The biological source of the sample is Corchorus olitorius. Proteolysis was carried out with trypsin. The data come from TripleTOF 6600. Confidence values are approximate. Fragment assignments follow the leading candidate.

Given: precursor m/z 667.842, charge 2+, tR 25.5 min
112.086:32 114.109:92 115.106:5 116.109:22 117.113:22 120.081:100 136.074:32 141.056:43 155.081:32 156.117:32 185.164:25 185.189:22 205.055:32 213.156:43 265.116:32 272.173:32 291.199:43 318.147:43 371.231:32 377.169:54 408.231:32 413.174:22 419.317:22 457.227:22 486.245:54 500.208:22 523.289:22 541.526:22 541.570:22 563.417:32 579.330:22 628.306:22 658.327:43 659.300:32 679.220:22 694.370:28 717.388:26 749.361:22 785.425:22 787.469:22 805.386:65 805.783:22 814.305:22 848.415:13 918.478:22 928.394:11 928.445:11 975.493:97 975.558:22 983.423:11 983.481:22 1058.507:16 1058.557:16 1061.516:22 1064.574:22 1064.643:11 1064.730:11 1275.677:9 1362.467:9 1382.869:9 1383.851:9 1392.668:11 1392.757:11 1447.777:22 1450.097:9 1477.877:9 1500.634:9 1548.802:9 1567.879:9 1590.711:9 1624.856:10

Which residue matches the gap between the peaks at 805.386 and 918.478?
The difference is 113.092, which corresponds to leucine or isoleucine (L/I), residue mass 113.084.

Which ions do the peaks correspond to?
272.173 = y2; 371.231 = y3; 658.327 = y6; 805.386 = y7; 918.478 = y8; 975.493 = y9; 213.156 = b2; 785.425 = b8-CH4SO; 185.164 = a2; 318.147 = int. M[Oxidation]GL; 112.086 = R-NH3 immonium; 120.081 = F immonium

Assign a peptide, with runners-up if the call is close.
IVM[Oxidation]GLFGDDVPR [near certain, 99%]

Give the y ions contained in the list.
y2, y3, y6, y7, y8 and y9.

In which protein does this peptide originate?
Peptidyl-prolyl cis-trans isomerase (COLO4_23102, A0A1R3IIA5), residues 106 to 117.

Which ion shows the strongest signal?
m/z 120.081, ion F immonium, the immonium ion of phenylalanine.

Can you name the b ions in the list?
b2.